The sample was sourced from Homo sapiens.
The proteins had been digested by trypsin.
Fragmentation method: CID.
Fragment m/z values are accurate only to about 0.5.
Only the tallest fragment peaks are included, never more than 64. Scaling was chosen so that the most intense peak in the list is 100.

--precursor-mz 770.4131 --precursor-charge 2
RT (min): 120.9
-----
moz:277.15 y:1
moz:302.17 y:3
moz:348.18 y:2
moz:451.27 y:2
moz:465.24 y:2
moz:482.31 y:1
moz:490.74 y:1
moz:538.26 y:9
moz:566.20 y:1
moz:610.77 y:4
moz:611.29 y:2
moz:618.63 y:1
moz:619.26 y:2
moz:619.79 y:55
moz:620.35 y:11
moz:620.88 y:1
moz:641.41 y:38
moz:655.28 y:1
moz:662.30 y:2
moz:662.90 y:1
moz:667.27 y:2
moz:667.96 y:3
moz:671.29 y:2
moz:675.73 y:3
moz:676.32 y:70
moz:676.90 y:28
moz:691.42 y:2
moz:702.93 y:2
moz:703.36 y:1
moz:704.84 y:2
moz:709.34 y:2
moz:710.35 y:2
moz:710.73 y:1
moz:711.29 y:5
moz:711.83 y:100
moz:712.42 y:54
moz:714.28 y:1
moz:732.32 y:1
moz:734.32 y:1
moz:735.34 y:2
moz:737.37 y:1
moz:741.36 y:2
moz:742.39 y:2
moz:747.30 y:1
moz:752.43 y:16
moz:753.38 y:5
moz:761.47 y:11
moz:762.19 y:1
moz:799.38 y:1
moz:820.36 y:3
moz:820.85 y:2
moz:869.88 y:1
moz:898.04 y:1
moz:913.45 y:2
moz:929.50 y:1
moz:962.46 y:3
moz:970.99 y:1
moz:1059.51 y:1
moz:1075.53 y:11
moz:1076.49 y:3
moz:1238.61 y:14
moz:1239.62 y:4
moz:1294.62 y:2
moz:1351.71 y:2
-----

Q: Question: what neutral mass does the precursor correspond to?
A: Applying (m/z − 1.00728) × 2 yields 1538.812 Da.

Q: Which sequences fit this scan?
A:
* [TMTpro]-LEENGDLYLAV (99%)

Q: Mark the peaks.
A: 302.17 [y3] | 676.32 [b3] | 761.47 [parent-H2O^2] | 962.46 [b6] | 1075.53 [b7] | 1076.49 [b7+i] | 1238.61 [b8] | 1239.62 [b8+i]